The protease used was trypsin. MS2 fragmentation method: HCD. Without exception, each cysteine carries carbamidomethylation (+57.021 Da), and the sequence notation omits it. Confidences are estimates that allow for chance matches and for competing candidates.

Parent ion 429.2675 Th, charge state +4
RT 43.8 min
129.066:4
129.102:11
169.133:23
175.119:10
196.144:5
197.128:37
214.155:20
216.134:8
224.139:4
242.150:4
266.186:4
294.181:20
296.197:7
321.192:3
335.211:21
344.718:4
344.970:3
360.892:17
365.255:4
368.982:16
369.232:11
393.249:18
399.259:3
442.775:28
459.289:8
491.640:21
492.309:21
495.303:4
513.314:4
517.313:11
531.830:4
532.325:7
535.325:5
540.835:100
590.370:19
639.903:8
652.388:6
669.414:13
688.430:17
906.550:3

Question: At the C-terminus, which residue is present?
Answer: Arginine (R)

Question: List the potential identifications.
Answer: QLPPVVPVSKPGALRR (confident)

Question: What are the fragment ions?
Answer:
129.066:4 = int GA
129.102:11 = unknown
169.133:23 = int PV-CO
175.119:10 = y1
196.144:5 = unknown
197.128:37 = int PV
214.155:20 = a2
216.134:8 = int SK
224.139:4 = b2-H2O
242.150:4 = b2
266.186:4 = unknown
294.181:20 = int PPV
296.197:7 = int PVV
321.192:3 = b3-H2O
335.211:21 = y6 2+
344.718:4 = y13 4+
344.970:3 = y13 4+ 13C
360.892:17 = y10 3+
365.255:4 = unknown
368.982:16 = y14 4+
369.232:11 = y14 4+ 13C
393.249:18 = int PPVV
399.259:3 = y7 2+
442.775:28 = y8 2+
459.289:8 = y13 3+
491.640:21 = y14 3+
492.309:21 = y9 2+
495.303:4 = int PGALR
513.314:4 = unknown
517.313:11 = b5-H2O
531.830:4 = y10-H2O 2+
532.325:7 = y10-NH3 2+
535.325:5 = b5
540.835:100 = y10 2+
590.370:19 = y11 2+
639.903:8 = y12 2+
652.388:6 = y6-NH3
669.414:13 = y6
688.430:17 = y13 2+
906.550:3 = unknown